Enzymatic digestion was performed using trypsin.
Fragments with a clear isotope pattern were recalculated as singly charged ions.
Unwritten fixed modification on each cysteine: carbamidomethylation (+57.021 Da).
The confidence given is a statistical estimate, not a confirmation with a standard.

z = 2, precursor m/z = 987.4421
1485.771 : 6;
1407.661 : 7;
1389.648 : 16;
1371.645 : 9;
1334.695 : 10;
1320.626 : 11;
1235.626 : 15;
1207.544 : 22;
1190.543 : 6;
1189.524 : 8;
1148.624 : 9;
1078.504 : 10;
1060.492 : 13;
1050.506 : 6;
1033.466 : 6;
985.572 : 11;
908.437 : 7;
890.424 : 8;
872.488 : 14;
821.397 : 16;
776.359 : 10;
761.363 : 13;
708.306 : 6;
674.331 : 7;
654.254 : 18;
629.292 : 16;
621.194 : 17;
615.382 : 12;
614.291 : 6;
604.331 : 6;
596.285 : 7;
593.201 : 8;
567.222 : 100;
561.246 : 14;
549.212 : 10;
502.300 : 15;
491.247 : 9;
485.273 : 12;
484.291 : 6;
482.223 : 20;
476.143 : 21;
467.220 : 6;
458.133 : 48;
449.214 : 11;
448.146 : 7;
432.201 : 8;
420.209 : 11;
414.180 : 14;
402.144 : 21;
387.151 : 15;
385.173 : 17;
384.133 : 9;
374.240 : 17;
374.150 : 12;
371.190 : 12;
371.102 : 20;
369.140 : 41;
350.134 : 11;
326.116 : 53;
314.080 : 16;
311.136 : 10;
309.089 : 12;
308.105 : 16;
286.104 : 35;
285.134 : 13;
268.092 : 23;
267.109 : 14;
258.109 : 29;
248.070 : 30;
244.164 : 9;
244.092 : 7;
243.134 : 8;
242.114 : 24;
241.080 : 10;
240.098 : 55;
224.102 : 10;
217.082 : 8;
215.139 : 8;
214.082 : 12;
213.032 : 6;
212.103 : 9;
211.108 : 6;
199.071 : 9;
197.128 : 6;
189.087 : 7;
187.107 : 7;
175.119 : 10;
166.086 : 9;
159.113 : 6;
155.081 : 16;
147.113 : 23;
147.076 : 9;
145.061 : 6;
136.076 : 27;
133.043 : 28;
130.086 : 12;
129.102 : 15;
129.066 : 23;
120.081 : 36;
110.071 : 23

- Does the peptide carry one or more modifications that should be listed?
  Nope.

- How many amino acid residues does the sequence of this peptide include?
  16 residues long.

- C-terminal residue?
  Phenylalanine (F).

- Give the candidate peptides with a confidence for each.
  EQELFFFHELSPGSCF
Confidence in the match: 99%
Could also be: none in contention

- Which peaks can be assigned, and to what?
  Imm-H (110.07) | Imm-F (120.08) | Imm-C(cam) (133.04) | y1+ (166.09) | int. SPG-H2O (224.10) | b2-H2O+ (240.10) | b2-NH3+ (241.08) | int. SPG (242.11) | b2+ (258.11) | y2-H2O+ (308.11) | y2+ (326.12) | b3-H2O+ (369.14) | int. QEL (371.19) | b3+ (387.15) | int. PGSC (402.14) | int. FHE (414.18) | int. FFH (432.20) | b4-H2O+ (482.22) | y5-H2O+ (549.21) | int. FFHE (561.25) | y5+ (567.22) | b5-H2O+ (629.29) | y6+ (654.25) | b6-H2O+ (776.36) | a8+ (1050.51) | b8-H2O+ (1060.49) | b8+ (1078.50) | b9-H2O+ (1189.52) | b9+ (1207.54) | b10+ (1320.63) | b11-H2O+ (1389.65) | b11+ (1407.66)

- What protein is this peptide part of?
  threonine--tRNA ligase (LOC118265931, A0A9R0DP05, Spodoptera frugiperda), residues 331 to 346; it is shared, with other genes numbering 2.

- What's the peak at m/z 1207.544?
  The identity of the m/z 1207.544 peak is b9+: the first 9 residues (EQELFFFHE), charge 1+.

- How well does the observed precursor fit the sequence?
  m/z calculated: 987.4406. Resulting error: +1.6 ppm.

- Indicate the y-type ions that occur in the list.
  y1, y2, y5 and y6.